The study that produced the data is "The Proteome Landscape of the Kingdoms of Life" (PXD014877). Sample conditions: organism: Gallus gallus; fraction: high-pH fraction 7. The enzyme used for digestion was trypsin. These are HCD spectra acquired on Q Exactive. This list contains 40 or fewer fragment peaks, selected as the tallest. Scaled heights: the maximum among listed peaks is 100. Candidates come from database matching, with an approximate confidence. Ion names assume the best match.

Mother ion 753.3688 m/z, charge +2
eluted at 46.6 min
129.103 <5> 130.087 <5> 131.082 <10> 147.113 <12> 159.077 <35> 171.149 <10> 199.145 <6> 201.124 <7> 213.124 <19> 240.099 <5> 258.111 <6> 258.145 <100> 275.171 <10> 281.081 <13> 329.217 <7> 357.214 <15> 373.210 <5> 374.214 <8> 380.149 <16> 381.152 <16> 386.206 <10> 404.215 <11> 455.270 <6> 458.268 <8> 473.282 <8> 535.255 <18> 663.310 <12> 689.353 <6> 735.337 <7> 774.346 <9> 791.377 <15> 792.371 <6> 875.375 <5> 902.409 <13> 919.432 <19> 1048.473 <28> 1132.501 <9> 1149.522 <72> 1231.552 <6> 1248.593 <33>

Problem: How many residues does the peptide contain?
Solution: 13 residues.

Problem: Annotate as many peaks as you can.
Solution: 258.15: b3, 1149.52: y9, 159.08: b2, 1248.59: y10, 1048.47: y8, 919.43: y7, 535.26: y4, 791.38: y6, 357.21: b4, 902.41: y7-NH3, 663.31: y5, 147.11: y1, 404.22: y3, 275.17: y2, 386.21: y3-H2O, 131.08: a2, 171.15: int VV-CO, 1132.50: y9-NH3, 774.35: y6-NH3, 329.22: a4, 201.12: int VT, 258.11: int EQ, 199.15: int VV, 129.10: y1-H2O, 240.10: int EQ-H2O, 130.09: y1-NH3

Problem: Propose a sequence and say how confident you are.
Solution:
- SAVVTEQQQMEQK (confidence 99%)

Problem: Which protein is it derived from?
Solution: Nuclear receptor corepressor 1 (NCOR1, A0A8V1AKD2, Gallus gallus), residues 1969 to 1981.

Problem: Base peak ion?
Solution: The ion at m/z 258.145 is b3, corresponding to the first 3 residues (SAV), charge 1+.

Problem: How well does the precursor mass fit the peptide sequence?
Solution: The calculated m/z comes out at 753.3669, for an error of +2.6 ppm.